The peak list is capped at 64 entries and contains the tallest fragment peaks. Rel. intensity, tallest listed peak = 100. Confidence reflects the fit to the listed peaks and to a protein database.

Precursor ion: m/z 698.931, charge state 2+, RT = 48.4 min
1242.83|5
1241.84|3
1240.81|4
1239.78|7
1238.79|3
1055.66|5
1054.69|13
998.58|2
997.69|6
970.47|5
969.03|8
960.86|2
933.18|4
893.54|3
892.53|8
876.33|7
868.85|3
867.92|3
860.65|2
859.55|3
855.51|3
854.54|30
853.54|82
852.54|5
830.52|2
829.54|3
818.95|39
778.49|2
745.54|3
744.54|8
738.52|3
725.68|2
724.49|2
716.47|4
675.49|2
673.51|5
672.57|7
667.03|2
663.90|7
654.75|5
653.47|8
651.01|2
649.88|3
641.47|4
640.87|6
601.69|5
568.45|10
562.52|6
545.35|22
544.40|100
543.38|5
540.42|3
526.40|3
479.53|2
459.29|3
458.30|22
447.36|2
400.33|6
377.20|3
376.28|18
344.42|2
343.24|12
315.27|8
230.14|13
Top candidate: [+229.1629]-IGPALGDPAK[+229.1629]
Match probability: 99%
Alternative assignments: none
Modifications: a TMT 6/10/11-plex tag on the N-terminus and a TMT 6/10/11-plex tag on K10 | Chemical formula: C58[13C]8H111N13[15N]2O17 | Calculated monoisotopic mass: 1395.8491 Da | Explained intensity: 60% | Protein's organism: Pelagomonas calceolata | Precursor neutral mass: 1395.847 Da | Stretches of unproven order: P3-A4
Ion assignments: 376.28 [y1+]; 447.36 [y2+]; 544.40 [y3+]; 716.47 [y5+]; 829.54 [y6+]; 997.69 [y8+]; 1054.69 [y9+]; 343.24 [b1+]; 400.33 [b2+]; 568.45 [b4+]; 738.52 [b6+]; 853.54 [b7+]; 526.40 [y3-H2O+]; 641.47 [y4-H2O+]; 315.27 [a1+]; 540.42 [a4+]; 653.47 [a5+]; 377.20 [y1+ M+1]; 545.35 [y3+ M+1]; 854.54 [b7+ M+1]; 998.58 [y8+ M+1]; 1055.66 [y9+ M+1]

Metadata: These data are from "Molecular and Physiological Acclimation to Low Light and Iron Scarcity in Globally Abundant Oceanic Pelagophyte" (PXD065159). Organism of origin: Pelagomonas calceolata. The study examines how the marine pelagophyte Pelagomonas calceolata acclimates to combined iron and light limitation. Cultures grown at high or low light and iron replete, deplete, or iron-resupplied were sampled at day and night for TMT-labelled proteomics, pooled into five TMT 10-plex sets with internal reference channels and fractionated by high-pH chromatography. Sample details: strain: CCMP1756; material: cells; medium: Aquil synthetic seawater; mixed conditions: iron replete, deplete and resupply at high and low light, day and night, plus pooled reference; fraction: 3. Digestion protease: trypsin. For these measurements the instrument was LTQ Orbitrap Velos and fragmentation was done by CID. Fragment tolerance: 0.5 m/z.